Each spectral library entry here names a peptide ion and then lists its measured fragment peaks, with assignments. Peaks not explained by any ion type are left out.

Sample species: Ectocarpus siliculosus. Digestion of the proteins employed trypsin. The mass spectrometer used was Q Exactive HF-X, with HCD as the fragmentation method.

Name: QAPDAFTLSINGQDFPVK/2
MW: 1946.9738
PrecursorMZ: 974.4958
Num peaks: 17
172.108 37 a2
182.093 32 b2-H2O
200.103 28 b2
284.124 89 APD internal
343.234 84 y3
395.156 52 b4-NH3
431.191 33 PDAF internal
466.192 60 b5-NH3
490.301 48 y4
904.452 65 y8
965.492 41 parent-H2O 2+
965.987 54 parent-NH3 2+
1017.535 34 y9
1104.569 100 y10
1217.652 44 y11
1318.705 69 y12
1465.766 30 y13
Probability correct: 99%